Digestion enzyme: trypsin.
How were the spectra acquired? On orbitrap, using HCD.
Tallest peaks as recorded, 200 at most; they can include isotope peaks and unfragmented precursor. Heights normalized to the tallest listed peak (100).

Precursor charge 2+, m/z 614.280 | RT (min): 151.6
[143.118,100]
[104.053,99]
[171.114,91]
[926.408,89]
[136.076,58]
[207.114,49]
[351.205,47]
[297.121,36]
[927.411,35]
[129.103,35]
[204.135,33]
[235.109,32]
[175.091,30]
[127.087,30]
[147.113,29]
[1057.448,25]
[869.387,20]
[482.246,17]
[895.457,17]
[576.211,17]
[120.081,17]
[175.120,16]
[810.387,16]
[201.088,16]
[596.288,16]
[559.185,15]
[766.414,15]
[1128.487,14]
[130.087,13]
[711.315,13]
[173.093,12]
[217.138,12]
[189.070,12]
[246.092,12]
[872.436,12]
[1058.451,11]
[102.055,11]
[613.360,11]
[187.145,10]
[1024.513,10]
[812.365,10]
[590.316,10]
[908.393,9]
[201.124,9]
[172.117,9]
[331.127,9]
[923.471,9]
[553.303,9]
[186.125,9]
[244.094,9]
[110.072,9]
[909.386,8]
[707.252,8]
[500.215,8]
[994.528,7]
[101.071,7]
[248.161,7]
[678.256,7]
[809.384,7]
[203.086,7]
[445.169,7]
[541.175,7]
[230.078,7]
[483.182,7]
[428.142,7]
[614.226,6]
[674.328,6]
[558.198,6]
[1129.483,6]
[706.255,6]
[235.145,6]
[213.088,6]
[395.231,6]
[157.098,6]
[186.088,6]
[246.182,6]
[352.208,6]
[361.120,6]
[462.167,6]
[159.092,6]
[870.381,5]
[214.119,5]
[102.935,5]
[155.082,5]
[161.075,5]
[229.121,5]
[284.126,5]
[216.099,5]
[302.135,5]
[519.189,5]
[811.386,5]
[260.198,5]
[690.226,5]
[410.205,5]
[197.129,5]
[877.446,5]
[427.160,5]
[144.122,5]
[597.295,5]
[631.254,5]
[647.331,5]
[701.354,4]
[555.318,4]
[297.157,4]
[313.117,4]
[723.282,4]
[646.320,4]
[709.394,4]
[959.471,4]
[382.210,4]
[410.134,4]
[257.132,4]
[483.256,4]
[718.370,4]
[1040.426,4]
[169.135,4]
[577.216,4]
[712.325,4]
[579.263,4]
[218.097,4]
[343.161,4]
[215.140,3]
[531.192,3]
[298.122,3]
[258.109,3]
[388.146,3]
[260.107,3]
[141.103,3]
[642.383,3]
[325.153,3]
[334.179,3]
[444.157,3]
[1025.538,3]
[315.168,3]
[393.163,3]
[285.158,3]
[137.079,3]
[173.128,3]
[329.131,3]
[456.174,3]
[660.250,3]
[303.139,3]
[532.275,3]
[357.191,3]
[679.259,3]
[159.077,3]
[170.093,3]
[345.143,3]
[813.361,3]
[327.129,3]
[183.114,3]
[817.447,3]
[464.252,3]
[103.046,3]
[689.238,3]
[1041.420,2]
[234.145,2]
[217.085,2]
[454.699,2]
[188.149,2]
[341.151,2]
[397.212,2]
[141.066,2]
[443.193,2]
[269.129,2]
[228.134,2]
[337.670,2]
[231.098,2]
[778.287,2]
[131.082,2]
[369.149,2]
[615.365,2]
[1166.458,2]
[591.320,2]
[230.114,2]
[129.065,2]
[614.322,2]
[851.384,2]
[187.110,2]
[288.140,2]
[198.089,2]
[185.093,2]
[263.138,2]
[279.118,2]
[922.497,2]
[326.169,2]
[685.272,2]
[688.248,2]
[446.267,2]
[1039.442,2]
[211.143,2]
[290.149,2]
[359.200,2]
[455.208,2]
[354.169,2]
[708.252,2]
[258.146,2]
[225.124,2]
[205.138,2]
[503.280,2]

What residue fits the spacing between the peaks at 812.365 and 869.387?
The gap is 57.022, which matches glycine (G), residue mass 57.021.

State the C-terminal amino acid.
Lysine, K.

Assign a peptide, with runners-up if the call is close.
VAMGGTDNMFGK - almost certain, 99%

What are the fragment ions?
Imm-M at 104.05 | Imm-F at 120.08 | y1-18 at 129.10 | y1-17 at 130.09 | int GT-28 at 131.08 | int GT-18 at 141.07 | a2 at 143.12 | a2 isotope at 144.12 | y1 at 147.11 | int GT at 159.08 | int MG-28 at 161.08 | b2 at 171.11 | b2 isotope at 172.12 | int AM-28 at 175.09 | y2-18 at 186.13 | y2-17 at 187.11 | int MG at 189.07 | int GGT-18 at 198.09 | int AM at 203.09 | y2 at 204.14 | y2 isotope at 205.14 | int GGT at 216.10 | int TD at 217.09 | int NM-28 at 218.10 | int DN at 230.08 | int NM at 246.09 | int AMG at 260.11 | int MF at 279.12 | int TDN-18 at 313.12 | int TDN at 331.13 | y3-17 at 334.18 | y3 at 351.21 | y3 isotope at 352.21 | int DNM at 361.12 | int GTDN at 388.15 | int NMF at 393.16 | y9-18(2+) at 454.70 | int TDNM at 462.17 | y4 at 482.25 | y5-17 at 579.26 | y5 at 596.29 | y5 isotope at 597.30 | y6 at 711.32 | y6 isotope at 712.33 | y7 at 812.37 | y7 isotope at 813.36 | y8 at 869.39 | y9-18 at 908.39 | y9 at 926.41 | y9 isotope at 927.41 | y10-18 at 1039.44 | y10-17 at 1040.43 | y10 at 1057.45 | y10 isotope at 1058.45 | y11 at 1128.49 | y11 isotope at 1129.48

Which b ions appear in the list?
b2.

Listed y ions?
y1, y2, y3, y4, y5, y6, y7, y8, y9, y10 and y11.